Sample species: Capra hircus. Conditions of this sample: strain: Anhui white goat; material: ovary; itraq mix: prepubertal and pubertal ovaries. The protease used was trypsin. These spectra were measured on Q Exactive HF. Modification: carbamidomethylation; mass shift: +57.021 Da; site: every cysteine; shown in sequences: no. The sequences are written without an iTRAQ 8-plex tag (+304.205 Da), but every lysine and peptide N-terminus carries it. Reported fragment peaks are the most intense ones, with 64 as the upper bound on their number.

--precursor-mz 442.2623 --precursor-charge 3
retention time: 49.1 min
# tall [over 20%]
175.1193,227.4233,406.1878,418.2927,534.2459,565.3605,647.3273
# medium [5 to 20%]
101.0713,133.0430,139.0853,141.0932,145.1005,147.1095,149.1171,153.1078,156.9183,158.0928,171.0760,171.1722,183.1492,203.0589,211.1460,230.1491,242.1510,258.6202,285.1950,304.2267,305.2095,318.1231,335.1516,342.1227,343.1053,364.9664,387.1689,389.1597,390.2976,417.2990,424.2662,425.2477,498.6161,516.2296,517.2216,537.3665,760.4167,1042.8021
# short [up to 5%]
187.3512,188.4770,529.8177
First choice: IFIIQACR (45%); or LFIIQACR (45%)
Neutral mass: 1323.765 Da
Fragment assignments, taking the likeliest candidate:
101.0713	imm(Q)
133.0430	imm(C(cam))
158.0928	y1-NH3
175.1193	y1
242.1510	IQ internal
318.1231	y2-NH3
335.1516	y2
389.1597	y3-NH3
390.2976	a1
406.1878	y3
418.2927	b1
517.2216	y4-NH3
534.2459	y4
537.3665	a2
565.3605	b2
647.3273	y5
760.4167	y6